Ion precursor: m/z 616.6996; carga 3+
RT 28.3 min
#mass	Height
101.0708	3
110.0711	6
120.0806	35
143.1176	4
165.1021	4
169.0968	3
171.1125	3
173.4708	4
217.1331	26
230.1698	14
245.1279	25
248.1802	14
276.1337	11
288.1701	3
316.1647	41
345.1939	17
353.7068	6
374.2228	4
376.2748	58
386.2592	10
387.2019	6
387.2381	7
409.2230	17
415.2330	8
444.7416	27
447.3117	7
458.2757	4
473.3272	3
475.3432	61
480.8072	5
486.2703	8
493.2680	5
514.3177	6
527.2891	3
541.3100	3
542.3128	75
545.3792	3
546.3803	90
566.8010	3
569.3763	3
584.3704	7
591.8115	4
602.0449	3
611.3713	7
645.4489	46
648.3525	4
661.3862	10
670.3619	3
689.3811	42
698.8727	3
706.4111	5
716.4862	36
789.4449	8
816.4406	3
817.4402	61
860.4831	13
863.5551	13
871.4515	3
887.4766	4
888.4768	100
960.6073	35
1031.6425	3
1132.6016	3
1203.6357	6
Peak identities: 376.27 -> y1 +K[TMT6plex] | 475.34 -> y2 +V | 546.38 -> y3 +A | 645.45 -> y4 +V | 716.49 -> y5 +A | 863.56 -> y6 +F | 960.61 -> y7 +P | 480.81 -> y7++ | 1031.64 -> y8 +A | 374.22 -> b2 +[TMT6plex]-SG | 542.31 -> b4 +PA | 689.38 -> b5 +F | 817.44 -> b6 +Q | 888.48 -> b7 +A | 1132.60 -> b9 +PF | 1203.64 -> b10 +A | 871.45 -> b7-NH3 | 514.32 -> a4 | 661.39 -> a5 | 789.44 -> a6 | 860.48 -> a7 | 143.12 -> AV-CO internal | 169.10 -> PA internal | 171.11 -> AV internal | 217.13 -> PF-CO internal | 245.13 -> PF internal | 276.13 -> FQ internal | 316.16 -> PAF internal | 387.20 -> APFA internal | 415.23 -> PFAV internal | 486.27 -> PFAVA internal | 101.07 -> imm. Q | 120.08 -> imm. F | 230.17 -> intact tag
Plausible peptides:
- [TMT6plex]-SGPAFQAPFAVAVK[TMT6plex] (confidence 90%)
Mods: a TMT 6/10/11-plex tag on the N-terminus and a TMT 6/10/11-plex tag on K14; Formula: C82[13C]8H140N18[15N]2O21; Monoisotopic mass: 1847.0711 Da; Intensity explained: 82%; Cleavages seen: 11 of 13; Protein match: NADH:flavin oxidoreductase/NADH oxidase N-terminal domain-containing protein (CTHT_0047330, G0S9V6); Protein's organism: Chaetomium thermophilum; Neutral mass: 1847.077 Da

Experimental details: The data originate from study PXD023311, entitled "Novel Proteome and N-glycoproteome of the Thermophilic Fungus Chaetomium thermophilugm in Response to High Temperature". Species of origin: Thermochaetoides thermophila. Experimental condition: strain: CGMCC 3.17990; material: mycelium; medium: CCM medium; time: 3 days growth; temperature: 30, 50 and 55 °C mixed in one TMT set; fraction: 9. The peptides come from proteins digested with trypsin. MS/MS on Q Exactive Plus, fragmentation by HCD.